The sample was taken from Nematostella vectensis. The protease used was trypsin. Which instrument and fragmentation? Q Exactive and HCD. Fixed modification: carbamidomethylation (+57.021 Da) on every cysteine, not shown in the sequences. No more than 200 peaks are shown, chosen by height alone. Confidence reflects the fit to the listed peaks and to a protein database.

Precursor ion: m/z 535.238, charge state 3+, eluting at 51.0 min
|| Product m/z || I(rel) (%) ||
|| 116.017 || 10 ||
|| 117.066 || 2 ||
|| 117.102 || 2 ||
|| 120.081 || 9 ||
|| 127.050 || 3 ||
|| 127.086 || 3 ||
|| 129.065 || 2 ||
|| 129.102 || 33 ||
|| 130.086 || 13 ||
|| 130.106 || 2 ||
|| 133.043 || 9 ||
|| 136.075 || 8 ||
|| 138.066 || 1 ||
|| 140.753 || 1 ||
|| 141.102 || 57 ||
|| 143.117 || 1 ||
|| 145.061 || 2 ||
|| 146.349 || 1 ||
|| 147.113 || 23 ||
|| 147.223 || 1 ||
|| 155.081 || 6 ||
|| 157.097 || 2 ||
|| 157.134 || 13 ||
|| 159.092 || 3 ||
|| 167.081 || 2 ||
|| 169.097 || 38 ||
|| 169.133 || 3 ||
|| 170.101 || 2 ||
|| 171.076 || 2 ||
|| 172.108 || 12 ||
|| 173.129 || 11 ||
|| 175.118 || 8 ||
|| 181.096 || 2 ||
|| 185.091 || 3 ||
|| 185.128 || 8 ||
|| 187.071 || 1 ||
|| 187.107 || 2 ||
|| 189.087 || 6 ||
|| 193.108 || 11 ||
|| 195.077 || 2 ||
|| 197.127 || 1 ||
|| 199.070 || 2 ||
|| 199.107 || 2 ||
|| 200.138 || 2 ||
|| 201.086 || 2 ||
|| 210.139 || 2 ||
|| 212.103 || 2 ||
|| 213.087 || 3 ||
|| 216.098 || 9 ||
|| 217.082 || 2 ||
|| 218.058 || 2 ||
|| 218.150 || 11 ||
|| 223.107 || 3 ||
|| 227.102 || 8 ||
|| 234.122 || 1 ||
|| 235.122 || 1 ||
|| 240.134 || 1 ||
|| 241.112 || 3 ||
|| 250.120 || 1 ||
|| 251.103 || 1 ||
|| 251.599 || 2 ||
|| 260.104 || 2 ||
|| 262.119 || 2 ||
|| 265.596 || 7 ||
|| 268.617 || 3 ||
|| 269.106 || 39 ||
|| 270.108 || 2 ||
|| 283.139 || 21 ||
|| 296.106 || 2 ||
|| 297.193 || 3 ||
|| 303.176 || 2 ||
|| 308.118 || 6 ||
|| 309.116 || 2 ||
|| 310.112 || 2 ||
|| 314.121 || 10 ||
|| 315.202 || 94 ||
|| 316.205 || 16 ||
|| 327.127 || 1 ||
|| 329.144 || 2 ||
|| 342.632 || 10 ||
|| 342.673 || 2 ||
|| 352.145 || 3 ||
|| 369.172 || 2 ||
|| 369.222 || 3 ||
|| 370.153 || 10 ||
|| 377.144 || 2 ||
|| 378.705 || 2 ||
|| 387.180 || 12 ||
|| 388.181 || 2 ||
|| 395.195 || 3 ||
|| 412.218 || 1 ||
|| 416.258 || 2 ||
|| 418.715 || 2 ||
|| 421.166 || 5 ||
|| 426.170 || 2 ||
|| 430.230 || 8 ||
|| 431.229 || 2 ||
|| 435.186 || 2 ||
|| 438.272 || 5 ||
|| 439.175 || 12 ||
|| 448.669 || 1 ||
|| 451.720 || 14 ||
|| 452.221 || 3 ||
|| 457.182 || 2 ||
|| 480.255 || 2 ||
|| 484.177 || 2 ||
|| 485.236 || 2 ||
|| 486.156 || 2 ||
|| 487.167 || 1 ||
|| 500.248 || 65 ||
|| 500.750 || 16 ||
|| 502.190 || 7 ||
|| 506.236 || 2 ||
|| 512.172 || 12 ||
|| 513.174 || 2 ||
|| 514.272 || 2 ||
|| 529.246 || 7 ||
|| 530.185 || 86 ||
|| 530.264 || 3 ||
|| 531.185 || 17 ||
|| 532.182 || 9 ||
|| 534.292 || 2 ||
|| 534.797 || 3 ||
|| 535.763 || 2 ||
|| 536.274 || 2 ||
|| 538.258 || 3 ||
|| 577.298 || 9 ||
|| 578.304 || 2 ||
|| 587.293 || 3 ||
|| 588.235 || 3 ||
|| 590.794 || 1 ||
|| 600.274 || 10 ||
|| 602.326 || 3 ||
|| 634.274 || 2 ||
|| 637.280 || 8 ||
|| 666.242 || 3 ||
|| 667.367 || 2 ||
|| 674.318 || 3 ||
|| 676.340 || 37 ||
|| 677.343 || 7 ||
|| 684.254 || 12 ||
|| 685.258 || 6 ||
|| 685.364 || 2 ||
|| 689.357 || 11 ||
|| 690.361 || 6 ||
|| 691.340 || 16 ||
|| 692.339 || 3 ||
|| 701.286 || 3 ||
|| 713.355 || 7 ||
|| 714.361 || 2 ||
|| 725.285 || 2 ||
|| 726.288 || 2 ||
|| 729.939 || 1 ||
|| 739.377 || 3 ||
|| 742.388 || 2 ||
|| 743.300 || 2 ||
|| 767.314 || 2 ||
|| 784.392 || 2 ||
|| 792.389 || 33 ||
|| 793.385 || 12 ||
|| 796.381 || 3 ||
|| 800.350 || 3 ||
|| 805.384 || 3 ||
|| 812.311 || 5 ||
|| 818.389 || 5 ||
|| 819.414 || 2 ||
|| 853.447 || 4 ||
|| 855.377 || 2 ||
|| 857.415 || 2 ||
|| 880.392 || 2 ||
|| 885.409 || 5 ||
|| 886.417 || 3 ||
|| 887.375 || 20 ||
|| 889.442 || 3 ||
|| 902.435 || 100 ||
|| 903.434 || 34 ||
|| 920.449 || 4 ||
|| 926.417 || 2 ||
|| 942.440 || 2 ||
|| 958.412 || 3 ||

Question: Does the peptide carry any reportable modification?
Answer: No reportable modification.

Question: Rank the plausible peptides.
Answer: {"HMTCPGQTNFDPAK": "99%"}

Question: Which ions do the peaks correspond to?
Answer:
147.113: y1
218.150: y2
315.202: y3
430.230: y4
577.298: y5
691.340: y6
792.389: y7
920.449: y8
269.106: b2
370.153: b3
530.185: b4
265.596: b4^2+
314.121: b5^2+
684.254: b6
342.632: b6^2+
812.311: b7
457.182: b8^2+
129.102: y1-18
130.086: y1-17
200.138: y2-18
297.193: y3-18
412.218: y4-18
674.318: y6-17
902.435: y8-18
451.720: y8-18^2+
529.246: y10-17^2+
352.145: b3-18
512.172: b4-18
666.242: b6-18
448.669: b8-17^2+
241.112: a2
502.190: a4
127.086: int. PG-28
141.102: int. PA-28
155.081: int. PG
169.097: int. PA
185.091: int. DP-28
213.087: int. DP
216.098: int. TN
234.122: int. NF-28
262.119: int. NF
283.139: int. PGQ
377.144: int. NFD
120.081: immonium F
133.043: immonium C(cam)
130.106: y1-18 iso1
170.101: int. PA iso1
270.108: b2 iso1
316.205: y3 iso1
431.229: y4 iso1
452.221: y8-18^2+ iso1
513.174: b4-18 iso1
531.185: b4 iso1
578.304: y5 iso1
685.258: b6 iso1
692.339: y6 iso1
793.385: y7 iso1
903.434: y8-18 iso1

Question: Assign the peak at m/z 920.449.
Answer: Peak at m/z 920.449, assigned y8: the last 8 residues (QTNFDPAK), charge 1+.

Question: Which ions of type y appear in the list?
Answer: y1, y2, y3, y4, y5, y6, y7 and y8.

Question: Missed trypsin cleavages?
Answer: It has none.